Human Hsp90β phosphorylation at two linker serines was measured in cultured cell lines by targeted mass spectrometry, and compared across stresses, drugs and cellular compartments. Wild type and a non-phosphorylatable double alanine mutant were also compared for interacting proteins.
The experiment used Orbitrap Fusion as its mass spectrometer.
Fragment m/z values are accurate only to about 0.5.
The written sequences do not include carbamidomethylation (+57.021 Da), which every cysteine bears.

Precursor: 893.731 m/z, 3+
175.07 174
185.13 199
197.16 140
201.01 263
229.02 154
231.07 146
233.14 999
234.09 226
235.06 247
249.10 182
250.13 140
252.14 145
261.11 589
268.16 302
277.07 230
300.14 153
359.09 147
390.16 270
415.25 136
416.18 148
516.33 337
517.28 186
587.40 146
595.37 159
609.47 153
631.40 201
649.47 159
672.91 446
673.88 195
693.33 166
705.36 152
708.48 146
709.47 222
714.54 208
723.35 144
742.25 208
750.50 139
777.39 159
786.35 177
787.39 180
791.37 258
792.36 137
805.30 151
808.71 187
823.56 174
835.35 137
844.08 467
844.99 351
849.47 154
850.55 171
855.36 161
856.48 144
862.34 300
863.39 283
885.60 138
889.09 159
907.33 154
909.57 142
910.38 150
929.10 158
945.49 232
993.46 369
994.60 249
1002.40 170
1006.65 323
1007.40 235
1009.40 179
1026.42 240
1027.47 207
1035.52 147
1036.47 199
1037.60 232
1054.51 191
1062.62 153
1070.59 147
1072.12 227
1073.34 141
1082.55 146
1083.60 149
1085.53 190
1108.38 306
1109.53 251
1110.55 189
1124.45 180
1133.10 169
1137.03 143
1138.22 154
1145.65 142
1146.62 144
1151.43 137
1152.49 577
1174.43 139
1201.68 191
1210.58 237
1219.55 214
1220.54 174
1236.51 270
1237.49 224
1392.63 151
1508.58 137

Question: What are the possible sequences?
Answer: LFEFMHETHDGVQDMACDTFIK(+8.01)
Confidence in the match: 0.99

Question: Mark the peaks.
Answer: a2 233.14; b2 261.11; b14 2+ 844.08; b11 2+ 672.91; y8 993.46; y4 516.33; y17 2+ 1006.65; y9 1108.38; y2 268.16; y7 862.34; b3 390.16; y10 1236.51; y6 791.37; y9 13C 1109.53; y8 13C 994.60; a8 1007.40; y18 2+ 1072.12; y10 13C 1237.49; y5 631.40; b13 2+ 786.35; b19 2+ 1133.10; y12 1392.63; b6 805.30; b8 1035.52; b18 2+ 1082.55; y19 2+ 1145.65; b15 2+ 909.57; y6 13C 792.36; y3 415.25